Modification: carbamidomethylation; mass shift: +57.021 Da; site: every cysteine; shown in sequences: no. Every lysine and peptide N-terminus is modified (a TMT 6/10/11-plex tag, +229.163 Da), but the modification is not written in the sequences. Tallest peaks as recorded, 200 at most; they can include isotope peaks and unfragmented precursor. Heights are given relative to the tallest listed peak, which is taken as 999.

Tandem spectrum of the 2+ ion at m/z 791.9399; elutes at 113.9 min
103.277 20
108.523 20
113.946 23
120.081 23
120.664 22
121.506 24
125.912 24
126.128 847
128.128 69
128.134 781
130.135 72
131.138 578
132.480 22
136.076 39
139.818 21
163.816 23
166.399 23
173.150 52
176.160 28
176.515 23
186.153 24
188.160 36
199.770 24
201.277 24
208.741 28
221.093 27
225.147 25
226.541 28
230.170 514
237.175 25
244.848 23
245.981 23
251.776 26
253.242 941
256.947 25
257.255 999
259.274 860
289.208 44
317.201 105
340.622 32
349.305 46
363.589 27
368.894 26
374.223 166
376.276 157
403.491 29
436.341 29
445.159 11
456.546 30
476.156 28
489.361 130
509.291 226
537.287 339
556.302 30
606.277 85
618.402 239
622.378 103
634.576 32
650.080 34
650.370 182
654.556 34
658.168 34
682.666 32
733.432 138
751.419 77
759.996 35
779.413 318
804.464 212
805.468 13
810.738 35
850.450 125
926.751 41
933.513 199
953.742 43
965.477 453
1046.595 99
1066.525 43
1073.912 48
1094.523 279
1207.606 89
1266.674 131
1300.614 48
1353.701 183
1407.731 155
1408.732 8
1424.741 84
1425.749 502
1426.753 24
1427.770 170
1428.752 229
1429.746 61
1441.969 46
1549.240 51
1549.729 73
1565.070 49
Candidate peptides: {"SGYIEADELK": "very strong, 99%"}
Theoretical neutral mass: 1581.8656 Da
Precursor mass error: -0.2 ppm
Intensity explained: 53%
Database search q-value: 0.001
Organism: Mytilus galloprovincialis
Order not fixed by the main ion series: none
Peak annotations:
- 126.128: reporter
- 128.128: reporter
- 128.134: reporter
- 130.135: reporter
- 131.138: reporter
- 136.076: immonium Y
- 230.170: whole tag
- 289.208: a1
- 317.201: b1
- 374.223: b2
- 376.276: y1
- 445.159: internal-EADE
- 489.361: y2
- 509.291: a3
- 537.287: b3
- 618.402: y3
- 622.378: a4
- 650.370: b4
- 733.432: y4
- 751.419: a5
- 779.413: b5
- 804.464: y5
- 805.468: y5 isotope
- 850.450: b6
- 933.513: y6
- 965.477: b7
- 1046.595: y7
- 1066.525: a8
- 1094.523: b8
- 1207.606: b9
- 1266.674: y9

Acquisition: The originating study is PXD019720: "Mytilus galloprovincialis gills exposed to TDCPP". The sample derives from Mytilus galloprovincialis. Experimental condition: run type: fraction series; material: gills; mixed conditions: control, solvent control (acetone) and TDCPP 10 µg/L at 7 and 28 days; extract: high pH reversed-phase peptide fraction; fraction: fraction 2. Digested with trypsin. MS instrument: LTQ Orbitrap Elite.